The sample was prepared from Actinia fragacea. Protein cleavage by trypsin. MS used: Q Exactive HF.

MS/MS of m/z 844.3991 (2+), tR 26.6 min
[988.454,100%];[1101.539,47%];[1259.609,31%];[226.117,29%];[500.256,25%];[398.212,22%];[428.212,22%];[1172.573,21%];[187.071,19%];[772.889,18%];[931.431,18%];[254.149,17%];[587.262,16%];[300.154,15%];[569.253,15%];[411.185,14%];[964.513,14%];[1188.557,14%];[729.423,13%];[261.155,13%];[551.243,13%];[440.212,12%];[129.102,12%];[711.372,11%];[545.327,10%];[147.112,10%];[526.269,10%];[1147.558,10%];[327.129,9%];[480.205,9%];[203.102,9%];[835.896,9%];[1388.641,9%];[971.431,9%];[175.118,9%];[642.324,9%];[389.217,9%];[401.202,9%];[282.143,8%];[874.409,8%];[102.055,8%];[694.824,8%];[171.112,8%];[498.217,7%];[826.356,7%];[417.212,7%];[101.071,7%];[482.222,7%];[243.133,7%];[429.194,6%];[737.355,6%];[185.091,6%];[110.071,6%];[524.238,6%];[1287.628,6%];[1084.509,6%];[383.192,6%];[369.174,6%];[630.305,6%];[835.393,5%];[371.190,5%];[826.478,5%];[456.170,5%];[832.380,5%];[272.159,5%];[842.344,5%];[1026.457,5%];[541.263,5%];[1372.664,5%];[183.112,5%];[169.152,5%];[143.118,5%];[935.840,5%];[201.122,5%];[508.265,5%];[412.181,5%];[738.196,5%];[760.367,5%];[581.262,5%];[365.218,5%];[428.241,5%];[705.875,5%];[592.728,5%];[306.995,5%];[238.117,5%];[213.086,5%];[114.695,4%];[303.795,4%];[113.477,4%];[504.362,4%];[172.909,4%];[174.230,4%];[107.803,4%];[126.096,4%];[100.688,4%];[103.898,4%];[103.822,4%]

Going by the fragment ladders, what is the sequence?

Taking the precursor at m/z 844.3991 with its charge of 2+, we get a neutral mass of 1686.784 Da.

y ladder (C-terminus first), start = water + proton (19.018):
y1 147.112: +128.094 = K
y2 261.155: +114.043 = N
y3 398.212: +137.057 = H
y4 526.269: +128.057 = Q
y6 760.367: +234.098 = possibly A + Y, or F + S, or H + P
y7 874.409: +114.042 = N
y8 931.431: +57.022 = G
y9 988.454: +57.023 = G
y10 1101.539: +113.085 = L/I
y11 1172.573: +71.034 = A
y12 1259.609: +87.036 = S
y13 1388.641: +129.032 = E
Last y -> MH+ (whole peptide): 299.15 = possibly L/I + W

b ladder (N-terminus first), start = proton (1.007):
b 187.071: +186.064 = possibly W, or A + D, or E + G
b 300.154: +113.083 = L/I
b 429.194: +129.040 = E
b 587.262: +158.068 = possibly A + S, or G + T

Reading, N- to C-terminus: [186.064]LESALGGN[234.098]QHNK (unresolved stretches are given as masses). Any L could be I.

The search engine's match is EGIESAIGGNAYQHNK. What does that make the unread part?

The gap of 186.064 is EG, calculated 186.064.
The gap of 234.098 is AY, calculated 234.100.
The whole peptide comes to 1686.796 Da, against 1686.784 measured.

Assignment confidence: 90%
Marked peaks: 988.454: y9+, 1101.539: y10+, 1259.609: y12+, 398.212: y3+, 1172.573: y11+, 187.071: b2+, 931.431: y8+, 587.262: b6+, 300.154: b3+, 569.253: b6-H2O+, 411.185: b4-H2O+, 261.155: y2+, 129.102: y1-H2O+, 147.112: y1+, 526.269: y4+, 835.896: p-H2O++ M+1, 1388.641: y13+, 971.431: y9-NH3+, 401.202: a4+, 282.143: b3-H2O+, 874.409: y7+, 102.055: a1+, 694.824: y13++, 171.112: int GI, 498.217: b5-H2O+, 101.071: imm Q, 243.133: int IE, 429.194: b4+, 110.071: imm H, 1084.509: y10-NH3+, 630.305: y12++, 835.393: p-H2O++, 272.159: a3+, 143.118: int GI-CO, 760.367: y6+